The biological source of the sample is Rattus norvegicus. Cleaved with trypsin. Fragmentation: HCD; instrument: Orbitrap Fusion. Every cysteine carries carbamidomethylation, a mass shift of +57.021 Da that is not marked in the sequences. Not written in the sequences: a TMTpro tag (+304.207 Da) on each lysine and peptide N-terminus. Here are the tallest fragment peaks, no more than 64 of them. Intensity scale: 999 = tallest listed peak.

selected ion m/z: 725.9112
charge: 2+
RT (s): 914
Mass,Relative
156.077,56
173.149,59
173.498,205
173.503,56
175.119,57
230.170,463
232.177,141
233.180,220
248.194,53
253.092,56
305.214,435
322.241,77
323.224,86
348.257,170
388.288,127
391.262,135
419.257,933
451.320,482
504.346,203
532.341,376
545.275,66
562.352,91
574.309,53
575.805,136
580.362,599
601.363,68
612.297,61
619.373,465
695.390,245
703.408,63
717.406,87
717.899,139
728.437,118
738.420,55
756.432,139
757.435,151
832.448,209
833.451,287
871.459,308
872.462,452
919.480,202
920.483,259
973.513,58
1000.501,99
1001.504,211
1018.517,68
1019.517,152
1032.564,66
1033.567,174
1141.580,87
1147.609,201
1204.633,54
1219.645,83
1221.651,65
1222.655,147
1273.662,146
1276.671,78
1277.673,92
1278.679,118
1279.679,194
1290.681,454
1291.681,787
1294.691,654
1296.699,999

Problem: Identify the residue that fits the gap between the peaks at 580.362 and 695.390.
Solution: A residue mass of 115.027, that of aspartate (D), matches the observed gap of 115.028.

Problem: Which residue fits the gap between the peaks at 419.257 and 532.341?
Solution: Gap: 113.084 | Match: leucine or isoleucine (L/I) | Residue mass: 113.084

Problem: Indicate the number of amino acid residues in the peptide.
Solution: 7 amino acid residues.

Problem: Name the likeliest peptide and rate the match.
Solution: NLSHDEK (almost certain)

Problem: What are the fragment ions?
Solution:
  419.257 b1
  580.362 y2
  451.320 y1
  619.373 b3
  305.214 whole tag
  532.341 b2
  871.459 b5
  695.390 y3
  832.448 y4
  504.346 a2
  919.480 y5
  756.432 b4
  391.262 a1
  728.437 a4
  1000.501 b6
  562.352 y2-H2O
  601.363 b3-H2O
  1032.564 y6
  738.420 b4-H2O